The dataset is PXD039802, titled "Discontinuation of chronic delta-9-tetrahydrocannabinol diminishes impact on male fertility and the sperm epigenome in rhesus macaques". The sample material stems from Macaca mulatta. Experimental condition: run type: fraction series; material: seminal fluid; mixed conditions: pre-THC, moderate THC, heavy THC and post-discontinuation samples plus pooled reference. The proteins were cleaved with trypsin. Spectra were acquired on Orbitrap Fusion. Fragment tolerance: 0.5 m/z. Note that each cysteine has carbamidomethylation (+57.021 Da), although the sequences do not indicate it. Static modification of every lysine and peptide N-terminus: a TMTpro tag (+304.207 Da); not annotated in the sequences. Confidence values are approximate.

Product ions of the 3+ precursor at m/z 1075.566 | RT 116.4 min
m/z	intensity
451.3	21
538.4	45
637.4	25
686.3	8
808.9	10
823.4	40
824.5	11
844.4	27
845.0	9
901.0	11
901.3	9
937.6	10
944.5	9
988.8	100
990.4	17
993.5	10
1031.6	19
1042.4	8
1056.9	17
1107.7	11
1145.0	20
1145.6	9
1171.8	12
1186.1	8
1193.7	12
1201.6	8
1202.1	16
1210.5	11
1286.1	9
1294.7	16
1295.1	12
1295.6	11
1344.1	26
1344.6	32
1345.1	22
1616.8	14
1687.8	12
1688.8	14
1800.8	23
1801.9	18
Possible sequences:
- MYSPQNSDYLLALSTENGLWVSK (0.99)
Mods: only the fixed ones | Elemental formula: C133[13C]14H228N30[15N]4O44S | Theoretical neutral mass: 3223.6720 Da | Explained intensity: 59% | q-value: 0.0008 | Observed mass: 3223.676 Da | Peptide ends: one end was not made by the enzyme | Order not fixed by the main ion series: M1-S3, P4-S7, D8-L11, T15-E16
Identified fragments: 451.3 y1 | 538.4 y2 | 637.4 y3 | 823.4 y4 | 993.5 y6 | 1107.7 y7 | 1056.9 y16++ | 686.3 b3 | 1616.8 b11 | 808.9 b11++ | 1687.8 b12 | 844.4 b12++ | 1800.8 b13 | 901.0 b13++ | 944.5 b14++ | 1145.0 b18++ | 1201.6 b19++ | 1294.7 b20++ | 1344.6 b21++ | 1210.5 b8-NH3 | 1286.1 b20-H2O++ or b20-NH3++ | 824.5 y4 M+1 | 1688.8 b12 M+1 | 1801.9 b13 M+1